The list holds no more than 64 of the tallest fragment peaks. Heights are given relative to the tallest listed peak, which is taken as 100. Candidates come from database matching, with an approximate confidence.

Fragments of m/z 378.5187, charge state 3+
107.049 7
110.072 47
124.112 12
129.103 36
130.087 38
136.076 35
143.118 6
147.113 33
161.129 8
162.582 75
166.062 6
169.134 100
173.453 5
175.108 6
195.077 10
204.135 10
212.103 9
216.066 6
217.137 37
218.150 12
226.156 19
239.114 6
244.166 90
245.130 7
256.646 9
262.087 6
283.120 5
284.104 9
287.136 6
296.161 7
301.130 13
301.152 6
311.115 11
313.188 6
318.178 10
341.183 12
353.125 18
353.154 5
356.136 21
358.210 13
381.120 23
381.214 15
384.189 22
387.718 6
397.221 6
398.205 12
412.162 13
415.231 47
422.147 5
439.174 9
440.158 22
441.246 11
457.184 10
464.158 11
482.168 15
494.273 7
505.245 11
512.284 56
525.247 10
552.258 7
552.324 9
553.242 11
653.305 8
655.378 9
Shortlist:
  NYHTLM(ox)NPK (high, 99%)
PTMs: oxidation on M6
Calculated monoisotopic mass: 1132.5335 Da
Error: +0.7 ppm
Share of listed intensity explained: 32%
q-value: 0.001
Organism: Fusobacterium nucleatum
Neutral mass: 1132.534 Da
Residues whose order the peaks leave open: N1-L5
Peak assignments:
| m/z | ion |
|---|---|
| 244.17 | y2 |
| 110.07 | imm. H |
| 130.09 | y1-NH3 |
| 129.10 | y1-H2O |
| 136.08 | imm. Y |
| 147.11 | y1 |
| 226.16 | y2-H2O |
| 358.21 | y3 |
| 341.18 | y3-NH3 |
| 505.25 | y4 |
| 441.25 | y4-CH4SO |
| 655.38 | y6-CH4SO |
| 301.15 | y5-NH3 2+ |

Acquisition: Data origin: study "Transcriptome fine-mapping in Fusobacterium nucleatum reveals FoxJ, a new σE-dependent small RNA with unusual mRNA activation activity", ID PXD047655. Organism(s): Fusobacterium nucleatum subsp. nucleatum ATCC 23726. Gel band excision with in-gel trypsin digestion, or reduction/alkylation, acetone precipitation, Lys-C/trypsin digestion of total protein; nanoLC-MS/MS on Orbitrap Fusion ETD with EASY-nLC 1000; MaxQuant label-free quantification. Experimental condition: strain: ATCC 23726; material: cells; genome: NZ_CP028109.1. The enzyme used for digestion was trypsin. The spectra come from Orbitrap Fusion, and fragmentation was by HCD.